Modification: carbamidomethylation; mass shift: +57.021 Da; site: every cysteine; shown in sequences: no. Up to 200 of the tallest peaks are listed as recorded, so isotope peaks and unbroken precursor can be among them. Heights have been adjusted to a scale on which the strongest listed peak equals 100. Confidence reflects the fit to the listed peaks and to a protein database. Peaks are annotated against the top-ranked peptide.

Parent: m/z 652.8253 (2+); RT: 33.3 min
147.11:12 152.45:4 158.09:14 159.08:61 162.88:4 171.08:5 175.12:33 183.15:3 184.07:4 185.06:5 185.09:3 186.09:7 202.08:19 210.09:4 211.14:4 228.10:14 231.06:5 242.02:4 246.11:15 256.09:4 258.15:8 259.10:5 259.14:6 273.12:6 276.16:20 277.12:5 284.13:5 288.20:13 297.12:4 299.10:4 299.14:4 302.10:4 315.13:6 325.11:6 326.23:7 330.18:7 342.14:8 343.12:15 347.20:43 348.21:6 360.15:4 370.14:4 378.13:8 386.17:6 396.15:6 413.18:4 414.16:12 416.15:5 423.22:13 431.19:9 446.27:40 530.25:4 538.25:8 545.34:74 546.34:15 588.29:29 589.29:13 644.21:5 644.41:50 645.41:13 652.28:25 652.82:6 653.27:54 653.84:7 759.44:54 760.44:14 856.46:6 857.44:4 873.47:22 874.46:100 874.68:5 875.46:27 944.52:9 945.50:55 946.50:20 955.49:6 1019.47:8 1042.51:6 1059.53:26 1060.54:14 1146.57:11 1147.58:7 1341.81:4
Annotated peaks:
y1-NH3+	158.09
b2+	159.08
y1+	175.12
internal-SN-H2O	184.07
internal-NA	186.09
internal-SN	202.08
b3-H2O+	228.10
internal-N(+0.98)D	231.06
b3+	246.11
internal-GSN	259.10
y2-NH3+	259.14
internal-SNA	273.12
internal-AN(+0.98)D	302.10
y3-NH3+	330.18
b4-H2O+	342.14
b4-NH3+	343.12
y3+	347.20
y3+ isotope	348.21
b4+	360.15
b5-H2O+	413.18
b5-NH3+	414.16
b5+	431.19
y4+	446.27
y5+	545.34
y5+ isotope	546.34
b7-NH3+	644.21
y6+	644.41
y6+ isotope	645.41
y7+	759.44
y7+ isotope	760.44
y8-H2O+	856.46
y8-NH3+	857.44
y8+	874.46
y8+ isotope	875.46
y9+	945.50
y9+ isotope	946.50
y10-NH3+	1042.51
y10+	1059.53
y10+ isotope	1060.54
y11+	1146.57
y11+ isotope	1147.58
Sequence: TGSNAN(+0.98)DVVVATR (confidence 99%)
Molecular formula: C52H89N17O22
Calculated mass: 1303.6368 Da
Precursor mass error: -0.6 ppm
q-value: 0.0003
Precursor neutral mass: 1303.636 Da
Stretches of unproven order: T1-G2, A11-T12

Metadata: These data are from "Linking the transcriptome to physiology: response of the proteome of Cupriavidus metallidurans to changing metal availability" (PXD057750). Sample from Cupriavidus metallidurans CH34. Recorded for this sample: medium: Tris-buffered mineral salt medium with sodium gluconate. Proteolytic enzyme: trypsin. How were the spectra acquired? On Orbitrap Exploris 480, using HCD.